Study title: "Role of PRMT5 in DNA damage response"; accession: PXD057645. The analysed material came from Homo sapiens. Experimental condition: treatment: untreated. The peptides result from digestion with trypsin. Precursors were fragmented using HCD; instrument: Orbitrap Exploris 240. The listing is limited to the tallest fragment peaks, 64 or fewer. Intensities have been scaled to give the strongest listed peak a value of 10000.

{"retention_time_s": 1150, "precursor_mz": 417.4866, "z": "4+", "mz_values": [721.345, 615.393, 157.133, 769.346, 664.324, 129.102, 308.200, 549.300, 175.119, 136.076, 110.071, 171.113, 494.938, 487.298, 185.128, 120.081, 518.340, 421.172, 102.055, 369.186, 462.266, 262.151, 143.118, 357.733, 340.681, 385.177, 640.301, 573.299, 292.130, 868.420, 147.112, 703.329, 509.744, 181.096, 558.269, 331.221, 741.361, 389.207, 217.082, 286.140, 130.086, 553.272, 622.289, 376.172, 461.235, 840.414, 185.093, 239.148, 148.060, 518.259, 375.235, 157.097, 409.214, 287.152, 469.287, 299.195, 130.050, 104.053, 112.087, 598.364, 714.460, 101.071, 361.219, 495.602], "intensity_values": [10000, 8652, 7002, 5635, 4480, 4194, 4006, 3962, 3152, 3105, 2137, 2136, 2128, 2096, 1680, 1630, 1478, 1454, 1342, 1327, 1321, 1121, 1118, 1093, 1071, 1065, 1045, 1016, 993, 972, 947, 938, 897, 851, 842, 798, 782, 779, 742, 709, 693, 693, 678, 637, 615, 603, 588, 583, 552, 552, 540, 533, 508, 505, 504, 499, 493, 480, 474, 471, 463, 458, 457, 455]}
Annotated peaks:
* 147.112 = y1
* 518.340 = y4
* 615.393 = y5
* 308.200 = y5^2+
* 714.460 = y6
* 357.733 = y6^2+
* 494.938 = y13^3+
* 185.128 = b2
* 129.102 = y1-H2O
* 130.086 = y1-NH3
* 598.364 = y5-NH3
* 299.195 = y5-H2O^2+
* 549.300 = y10-NH3^2+
* 518.259 = b10-NH3^2+
* 157.133 = a2
* 369.186 = int. PRD
* 469.287 = int. PSKR
* 553.272 = int. PRDPS
* 640.301 = int. PRDPSS
* 102.055 = immonium E
* 112.087 = immonium R-NH3
Interpretation: ALPRDPSSEVPSKRK, probability 0.90
Molecular formula: C71H123N23O23; Precursor mass error: +0.6 ppm; Explained intensity: 42%; Bond coverage: 5 of 14; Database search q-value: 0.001; Taxon: Homo sapiens